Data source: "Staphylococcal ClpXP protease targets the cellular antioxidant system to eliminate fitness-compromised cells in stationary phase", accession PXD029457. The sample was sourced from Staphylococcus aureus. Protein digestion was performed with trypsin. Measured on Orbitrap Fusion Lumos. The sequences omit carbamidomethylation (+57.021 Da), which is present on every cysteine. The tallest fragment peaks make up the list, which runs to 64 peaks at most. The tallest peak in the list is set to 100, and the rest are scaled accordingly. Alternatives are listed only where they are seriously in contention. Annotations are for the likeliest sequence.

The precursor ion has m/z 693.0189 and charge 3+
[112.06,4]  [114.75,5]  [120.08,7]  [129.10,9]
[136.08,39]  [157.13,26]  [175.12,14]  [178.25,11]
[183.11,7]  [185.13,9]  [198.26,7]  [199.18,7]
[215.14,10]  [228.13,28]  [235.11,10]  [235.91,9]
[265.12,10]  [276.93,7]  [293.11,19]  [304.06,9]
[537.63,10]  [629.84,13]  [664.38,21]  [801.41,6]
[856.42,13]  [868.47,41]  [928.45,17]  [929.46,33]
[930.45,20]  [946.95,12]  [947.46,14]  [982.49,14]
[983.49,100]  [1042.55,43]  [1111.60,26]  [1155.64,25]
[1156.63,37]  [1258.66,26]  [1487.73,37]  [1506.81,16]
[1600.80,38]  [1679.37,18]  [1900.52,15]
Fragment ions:
mz,ion
175.12,y1 +R
664.38,y5
868.47,y7 +GF
983.49,y8 +D
1111.60,y9 +K
1258.66,y10 +F
629.84,y10 2+
1487.73,y12 +ND
1600.80,y13 +I
946.95,y15 2+ +YE
982.49,y16 2+ +A
185.13,b2 +LA
856.42,y14-H2O 2+
157.13,a2
228.13,internal IN
235.11,internal AY
265.12,internal YE-CO
293.11,internal YE
120.08,imm. F
136.08,imm. Y
Proposed sequence: LAYEINDFKDGFYNIVR
Estimated probability: 99%
Competing matches: n/a
Chemical formula: C97H141N23O28
Calculated mass: 2076.0316 Da
Precursor mass error: +1.6 ppm
Source protein: Small ribosomal subunit protein bS6 (rpsF, P66595)
Organism: Staphylococcus aureus
Precursor neutral mass: 2076.035 Da
Order not fixed by the main ion series: Y3-E4, N6-D7, G11-F12, Y13-V16